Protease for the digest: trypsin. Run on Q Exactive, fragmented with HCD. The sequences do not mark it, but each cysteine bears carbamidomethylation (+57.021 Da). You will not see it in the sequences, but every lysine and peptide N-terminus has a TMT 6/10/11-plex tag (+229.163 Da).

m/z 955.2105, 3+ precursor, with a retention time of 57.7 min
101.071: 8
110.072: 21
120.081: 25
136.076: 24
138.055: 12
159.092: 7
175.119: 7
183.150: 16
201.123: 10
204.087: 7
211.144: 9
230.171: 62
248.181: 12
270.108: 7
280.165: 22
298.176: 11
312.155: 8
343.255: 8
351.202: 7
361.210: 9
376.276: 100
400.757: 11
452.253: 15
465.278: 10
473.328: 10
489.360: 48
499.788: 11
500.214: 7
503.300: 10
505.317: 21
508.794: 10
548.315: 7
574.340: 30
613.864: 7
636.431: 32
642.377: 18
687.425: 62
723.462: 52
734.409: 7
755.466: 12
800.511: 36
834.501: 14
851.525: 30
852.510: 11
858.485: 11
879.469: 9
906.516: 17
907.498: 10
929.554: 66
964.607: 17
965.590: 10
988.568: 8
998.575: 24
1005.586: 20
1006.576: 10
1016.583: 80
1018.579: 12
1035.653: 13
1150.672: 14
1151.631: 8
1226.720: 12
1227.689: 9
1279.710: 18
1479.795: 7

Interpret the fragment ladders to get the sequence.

At charge 3+, a precursor m/z of 955.2105 gives a neutral mass of 2862.610 Da.

Starting from water plus a proton (19.018), the y series reads from the C-terminus:
y1 376.276: +357.258 = K(+229.16)
y2 489.360: +113.084 = L/I
y3 636.431: +147.071 = F
y4 723.462: +87.031 = S
y5 851.525: +128.063 = Q
y6 964.607: +113.082 = L/I
y7 1035.653: +71.046 = A
y8 1150.672: +115.019 = D
y9 1279.710: +129.038 = E
From: last y ion; to: whole peptide (MH+); difference: 1583.91 = a stretch that the mass alone does not identify

b series, read from the N-terminus, starting from a proton (1.007):
b? 503.300: +502.293 = a mass that would fit C(+57.02) + L/I, or S + W, after taking off the terminal +229.16
b? 574.340: +71.040 = A
b? 687.425: +113.085 = L/I
b? 800.511: +113.086 = L/I
b? 929.554: +129.043 = E
b? 1016.583: +87.029 = S
b? 1226.720: +210.137 = a mass that would fit L/I + P

From b 1226.720, y 1279.710 and the neutral mass: 358.19 = a stretch that the mass alone does not identify

Together the steps give [502.293 Da]ALLES[210.137 Da][358.19 Da]EDALQSFLK, with each open stretch written as its mass. L is written for L/I.

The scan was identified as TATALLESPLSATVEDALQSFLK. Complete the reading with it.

502.293: [+229.1629]-TAT, 502.295 by calculation
210.137: PL, 210.137 by calculation
358.19: SATV, 358.185 by calculation
The whole peptide comes to 2862.600 Da, against 2862.610 measured.

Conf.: 99%
Identified fragments: 101.07 (imm(Q)) | 120.08 (imm(F)) | 183.15 (int. PL-28) | 201.12 (int. LS) | 211.14 (int. PL) | 230.17 (tag ion) | 280.17 (int. SPL-18) | 298.18 (int. SPL) | 376.28 (y1) | 489.36 (y2) | 503.30 (b3) | 574.34 (b4) | 636.43 (y3) | 687.43 (b5) | 723.46 (y4) | 800.51 (b6) | 834.50 (y5-17) | 851.53 (y5) | 929.55 (b7) | 964.61 (y6) | 998.58 (b8-18) | 1016.58 (b8) | 1035.65 (y7) | 1150.67 (y8) | 1226.72 (b10) | 1279.71 (y9)